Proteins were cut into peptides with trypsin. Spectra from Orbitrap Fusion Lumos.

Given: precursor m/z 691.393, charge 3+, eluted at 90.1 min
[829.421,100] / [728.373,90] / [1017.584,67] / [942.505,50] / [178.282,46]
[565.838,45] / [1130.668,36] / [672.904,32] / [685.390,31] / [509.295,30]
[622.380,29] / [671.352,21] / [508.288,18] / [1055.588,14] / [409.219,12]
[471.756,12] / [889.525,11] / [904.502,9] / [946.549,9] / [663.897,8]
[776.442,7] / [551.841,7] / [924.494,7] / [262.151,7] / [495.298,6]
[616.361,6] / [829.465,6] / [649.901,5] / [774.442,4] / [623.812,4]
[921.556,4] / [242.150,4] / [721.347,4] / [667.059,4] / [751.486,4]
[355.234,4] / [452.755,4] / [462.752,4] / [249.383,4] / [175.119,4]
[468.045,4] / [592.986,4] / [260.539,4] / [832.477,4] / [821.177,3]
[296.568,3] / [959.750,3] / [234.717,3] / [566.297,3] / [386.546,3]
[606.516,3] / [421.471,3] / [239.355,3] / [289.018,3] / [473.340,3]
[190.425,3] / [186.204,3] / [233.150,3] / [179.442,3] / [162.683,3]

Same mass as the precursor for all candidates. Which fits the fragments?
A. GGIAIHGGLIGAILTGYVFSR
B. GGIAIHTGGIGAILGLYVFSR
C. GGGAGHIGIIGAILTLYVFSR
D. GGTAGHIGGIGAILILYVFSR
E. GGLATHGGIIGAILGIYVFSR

Candidate A, GGIAIHGGLIGAILTGYVFSR. Series b and y, matched ions: 20 for A, 7 for B, 6 for C, 6 for D and 7 for E.

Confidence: 0.99
Peak annotations: y1 (175.119) | y2 (262.151) | y3 (409.219) | y4 (508.288) | y5 (671.352) | y6 (728.373) | y7 (829.421) | y8 (942.505) | y8(2+) (471.756) | y9 (1055.588) | b9 (776.442) | b10 (889.525) | b11 (946.549) | b12 (1017.584) | b12(2+) (509.295) | b13 (1130.668) | b13(2+) (565.838) | b14(2+) (622.380) | b15(2+) (672.904) | b18(2+) (832.477) | y8-H2O (924.494) | y8-H2O(2+) (462.752) | b15-H2O(2+) (663.897) | precursor-H2O(3+) (685.390) | internal GIA (242.150) | internal GIAI (355.234)